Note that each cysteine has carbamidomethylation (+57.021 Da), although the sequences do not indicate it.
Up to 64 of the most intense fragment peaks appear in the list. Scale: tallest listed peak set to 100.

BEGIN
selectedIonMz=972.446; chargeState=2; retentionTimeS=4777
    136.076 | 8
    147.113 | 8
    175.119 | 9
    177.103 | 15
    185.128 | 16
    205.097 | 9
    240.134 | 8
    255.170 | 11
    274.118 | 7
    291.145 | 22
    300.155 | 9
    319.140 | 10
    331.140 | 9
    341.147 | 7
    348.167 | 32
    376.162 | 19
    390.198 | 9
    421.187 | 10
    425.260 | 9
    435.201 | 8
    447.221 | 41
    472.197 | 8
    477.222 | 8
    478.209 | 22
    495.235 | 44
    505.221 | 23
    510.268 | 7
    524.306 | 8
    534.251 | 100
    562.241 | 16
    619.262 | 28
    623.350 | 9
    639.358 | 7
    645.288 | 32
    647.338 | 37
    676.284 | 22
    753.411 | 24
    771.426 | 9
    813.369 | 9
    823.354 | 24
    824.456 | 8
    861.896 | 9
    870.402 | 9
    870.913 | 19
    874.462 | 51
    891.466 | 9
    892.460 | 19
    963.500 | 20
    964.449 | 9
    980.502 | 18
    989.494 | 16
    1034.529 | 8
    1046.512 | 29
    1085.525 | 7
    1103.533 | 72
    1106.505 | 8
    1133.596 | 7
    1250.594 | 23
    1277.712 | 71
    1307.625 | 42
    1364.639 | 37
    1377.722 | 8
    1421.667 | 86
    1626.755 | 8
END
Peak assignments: 534.251 [y5], 1421.667 [y16], 1103.533 [y12], 874.462 [y9], 1307.625 [y14], 447.221 [y4], 1364.639 [y15], 647.338 [y6], 348.167 [a5], 1046.512 [y11], 619.262 [b8-18], 823.354 [b10-18], 505.221 [b6-18], 1250.594 [y13], 291.145 [a4], 676.284 [b9-18], 376.162 [b5], 989.494 [y10], 562.241 [b7-18], 177.103 [a2], 319.140 [b4], 861.896 [y20-17^2+], 390.198 [y3], 205.097 [b2], 870.402 [y20^2+], 147.113 [y1], 1085.525 [y12-18]
Peptide: GFGGGFGGGFGGDGGLLSGNEK
Confidence: almost certain
Modified residues: none; Molecular formula: C85H122N24O29; Calculated monoisotopic mass: 1942.8810 Da; Explained intensity: 61%; Cleavages seen: 16 of 21; Protein: Keratin, type I cytoskeletal 10 (KRT10, P13645); Location: 126-147; Residues whose order the peaks leave open: G1-F2, G14-L16, N20-E21

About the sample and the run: Sampled organism(s): Homo sapiens. Conditions of this sample: strain: A549; material: cells; treatment: TNF-alpha; extract: FLAG-TNF receptor complex pull-down, in-gel digestion; method: SILAC labelling; fraction: 2. Fragmented using HCD.